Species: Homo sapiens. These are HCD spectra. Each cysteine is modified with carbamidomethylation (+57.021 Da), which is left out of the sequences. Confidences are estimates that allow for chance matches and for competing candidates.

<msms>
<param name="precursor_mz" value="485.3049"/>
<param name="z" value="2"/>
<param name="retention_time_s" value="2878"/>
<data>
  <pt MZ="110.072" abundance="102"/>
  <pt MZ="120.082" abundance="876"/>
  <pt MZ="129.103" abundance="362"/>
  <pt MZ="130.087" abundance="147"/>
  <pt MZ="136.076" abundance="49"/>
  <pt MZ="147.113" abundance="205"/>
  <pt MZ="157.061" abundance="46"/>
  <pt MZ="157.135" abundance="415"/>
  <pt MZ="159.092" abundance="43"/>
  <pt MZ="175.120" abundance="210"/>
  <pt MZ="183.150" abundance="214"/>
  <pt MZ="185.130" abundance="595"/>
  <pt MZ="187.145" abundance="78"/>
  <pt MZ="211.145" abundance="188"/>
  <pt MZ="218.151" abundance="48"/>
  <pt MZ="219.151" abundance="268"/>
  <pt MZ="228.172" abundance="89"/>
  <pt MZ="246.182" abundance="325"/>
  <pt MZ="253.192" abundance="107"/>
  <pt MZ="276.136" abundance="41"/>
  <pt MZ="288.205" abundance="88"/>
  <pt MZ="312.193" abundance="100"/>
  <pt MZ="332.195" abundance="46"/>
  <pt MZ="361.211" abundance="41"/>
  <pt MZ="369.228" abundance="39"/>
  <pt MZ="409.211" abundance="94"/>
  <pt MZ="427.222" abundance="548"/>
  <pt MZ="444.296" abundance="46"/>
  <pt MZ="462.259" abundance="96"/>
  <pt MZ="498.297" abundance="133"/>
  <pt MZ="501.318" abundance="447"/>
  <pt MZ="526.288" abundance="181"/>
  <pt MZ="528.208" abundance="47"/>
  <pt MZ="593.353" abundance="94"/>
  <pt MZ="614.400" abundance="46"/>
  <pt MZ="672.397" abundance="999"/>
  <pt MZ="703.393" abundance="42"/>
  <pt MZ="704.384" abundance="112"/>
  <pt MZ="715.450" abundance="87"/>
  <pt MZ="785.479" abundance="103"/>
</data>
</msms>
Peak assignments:
| m/z | ion |
|---|---|
| 147.113 | y1 +K |
| 246.182 | y2 +V |
| 361.211 | y3 +D |
| 462.259 | y4 +T |
| 672.397 | y6 +PL |
| 785.479 | y7 +I |
| 185.130 | b2 +LA |
| 129.103 | y1-H2O |
| 130.087 | y1-NH3 |
| 228.172 | y2-H2O |
| 157.135 | a2 |
| 312.193 | internal PLT |
| 427.222 | internal PLTD |
| 526.288 | internal PLTDV |
ID: LAIPLTDVK
Confidence: high
Molecular formula: C45H80N10O13
Precursor mass error: +4.8 ppm
Cleavages seen: 6 of 8
Species: Homo sapiens
Observed mass: 968.595 Da
Residues whose order the peaks leave open: L1-A2, P4-L5